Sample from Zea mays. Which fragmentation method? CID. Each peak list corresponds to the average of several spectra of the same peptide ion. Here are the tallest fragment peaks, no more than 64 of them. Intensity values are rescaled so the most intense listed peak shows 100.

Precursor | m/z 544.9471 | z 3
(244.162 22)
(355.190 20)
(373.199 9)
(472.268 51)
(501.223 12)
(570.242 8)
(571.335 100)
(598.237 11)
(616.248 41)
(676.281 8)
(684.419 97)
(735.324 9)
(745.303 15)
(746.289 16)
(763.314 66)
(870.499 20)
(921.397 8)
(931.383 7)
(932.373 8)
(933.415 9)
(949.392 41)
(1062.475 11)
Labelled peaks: [(244.16, "y2"), (355.19, "y3-H2O"), (373.20, "y3"), (472.27, "y4"), (501.22, "b4"), (571.34, "y5"), (598.24, "b5-H2O"), (616.25, "b5"), (684.42, "y6"), (735.32, "a6"), (745.30, "b6-H2O"), (746.29, "b6-NH3"), (763.31, "b6"), (870.50, "y7"), (921.40, "a7"), (931.38, "b7-H2O"), (932.37, "b7-NH3"), (949.39, "b7"), (1062.48, "b8")]
Leading candidate: DKEQDFWLVVEPK, 99%
Modifications: none; Elemental formula: C76H113N17O23; Calculated monoisotopic mass: 1631.8195 Da; Cleavages seen: 8 of 12